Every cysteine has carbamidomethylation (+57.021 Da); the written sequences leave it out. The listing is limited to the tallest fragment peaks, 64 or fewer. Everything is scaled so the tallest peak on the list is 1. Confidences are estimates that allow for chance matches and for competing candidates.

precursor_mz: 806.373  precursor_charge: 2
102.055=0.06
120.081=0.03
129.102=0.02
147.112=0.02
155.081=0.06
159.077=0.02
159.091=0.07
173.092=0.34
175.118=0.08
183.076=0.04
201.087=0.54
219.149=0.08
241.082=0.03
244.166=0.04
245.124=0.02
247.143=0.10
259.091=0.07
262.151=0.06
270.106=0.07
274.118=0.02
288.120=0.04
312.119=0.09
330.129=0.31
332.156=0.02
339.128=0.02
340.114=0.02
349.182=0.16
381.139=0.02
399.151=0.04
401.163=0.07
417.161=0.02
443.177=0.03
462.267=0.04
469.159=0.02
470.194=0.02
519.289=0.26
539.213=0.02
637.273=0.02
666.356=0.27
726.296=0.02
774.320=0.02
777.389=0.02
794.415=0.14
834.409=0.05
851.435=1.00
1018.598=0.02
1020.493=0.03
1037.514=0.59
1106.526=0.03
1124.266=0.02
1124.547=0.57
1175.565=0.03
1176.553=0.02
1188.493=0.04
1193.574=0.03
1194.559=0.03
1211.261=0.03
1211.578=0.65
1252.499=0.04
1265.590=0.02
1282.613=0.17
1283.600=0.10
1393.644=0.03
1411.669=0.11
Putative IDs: {"AEEASSWGQFGLSSR": "high, 99%"}
Monoisotopic mass: 1610.7325 Da
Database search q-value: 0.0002
Precursor neutral mass: 1610.731 Da
Fragment annotation:
102.055=0.06 immonium E
120.081=0.03 immonium F
129.102=0.02 unknown
147.112=0.02 unknown
155.081=0.06 unknown
159.077=0.02 internal-AS
159.091=0.07 immonium W
173.092=0.34 a2
175.118=0.08 y1
183.076=0.04 b2-H2O
201.087=0.54 b2
219.149=0.08 unknown
241.082=0.03 internal-EE-H2O
244.166=0.04 unknown
245.124=0.02 y2-NH3
247.143=0.10 unknown
259.091=0.07 internal-EE
262.151=0.06 y2
270.106=0.07 internal-EAS-H2O
274.118=0.02 internal-SW
288.120=0.04 internal-EAS
312.119=0.09 b3-H2O
330.129=0.31 b3
332.156=0.02 y3-NH3
339.128=0.02 unknown
340.114=0.02 unknown
349.182=0.16 y3
381.139=0.02 unknown
399.151=0.04 unknown
401.163=0.07 b4
417.161=0.02 internal-EEAS
443.177=0.03 unknown
462.267=0.04 y4
469.159=0.02 unknown
470.194=0.02 unknown
519.289=0.26 y5
539.213=0.02 unknown
637.273=0.02 unknown
666.356=0.27 y6
726.296=0.02 unknown
774.320=0.02 unknown
777.389=0.02 y7-NH3
794.415=0.14 y7
834.409=0.05 y8-NH3
851.435=1.00 y8
1018.598=0.02 unknown
1020.493=0.03 y9-NH3
1037.514=0.59 y9
1106.526=0.03 y10-H2O
1124.266=0.02 unknown
1124.547=0.57 y10
1175.565=0.03 unknown
1176.553=0.02 unknown
1188.493=0.04 unknown
1193.574=0.03 y11-H2O
1194.559=0.03 y11-NH3
1211.261=0.03 unknown
1211.578=0.65 y11
1252.499=0.04 unknown
1265.590=0.02 y12-NH3
1282.613=0.17 y12
1283.600=0.10 unknown
1393.644=0.03 y13-H2O
1411.669=0.11 y13

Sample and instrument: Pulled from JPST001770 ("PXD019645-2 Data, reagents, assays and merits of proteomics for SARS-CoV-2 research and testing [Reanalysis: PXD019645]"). Digestion of the proteins employed trypsin. Acquired on Orbitrap Fusion Lumos.